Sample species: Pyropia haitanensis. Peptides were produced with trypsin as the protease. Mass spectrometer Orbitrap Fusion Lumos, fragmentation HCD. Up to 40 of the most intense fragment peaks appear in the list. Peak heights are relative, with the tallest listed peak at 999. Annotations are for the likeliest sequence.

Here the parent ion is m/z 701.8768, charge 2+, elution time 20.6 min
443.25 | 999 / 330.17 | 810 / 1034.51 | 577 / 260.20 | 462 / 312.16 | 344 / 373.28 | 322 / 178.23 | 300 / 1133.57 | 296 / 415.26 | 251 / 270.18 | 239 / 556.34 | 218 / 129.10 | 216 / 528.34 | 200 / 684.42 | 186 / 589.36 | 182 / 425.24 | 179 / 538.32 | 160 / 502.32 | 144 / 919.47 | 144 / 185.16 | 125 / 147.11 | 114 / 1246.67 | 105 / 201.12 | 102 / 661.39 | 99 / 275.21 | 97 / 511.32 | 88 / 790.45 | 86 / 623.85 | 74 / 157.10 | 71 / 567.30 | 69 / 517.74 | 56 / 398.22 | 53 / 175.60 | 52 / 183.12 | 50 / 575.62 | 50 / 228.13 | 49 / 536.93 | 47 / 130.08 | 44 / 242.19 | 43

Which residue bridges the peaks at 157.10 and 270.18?
They sit 113.08 apart, and that matches leucine or isoleucine (L/I) (residue mass 113.08).

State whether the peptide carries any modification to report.
No, none.

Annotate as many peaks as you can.
int. ITD at 330.17 | y9 at 1034.51 | int. ITD-H2O at 312.16 | y10 at 1133.57 | b3 at 270.18 | a2 at 129.10 | y8 at 919.47 | y1 at 147.11 | y11 at 1246.67 | y6 at 661.39 | y2 at 275.21 | b2 at 157.10 | y10²⁺ at 567.30 | a3 at 242.19

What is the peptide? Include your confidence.
GVLVDEEGITDKK
Match confidence: 99%
Not ruled out: none

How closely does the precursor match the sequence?
The computed m/z is 701.8748; the error is therefore +2.8 ppm.

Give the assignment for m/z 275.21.
The signal at m/z 275.21 corresponds to y2, namely the last 2 residues (KK), charge 1+.

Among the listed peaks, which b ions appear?
b2 and b3.

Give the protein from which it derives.
Glutamate dehydrogenase (gdh, Q7XXT6, Pyropia yezoensis), residues 293 to 305; it is shared, with other genes numbering 1.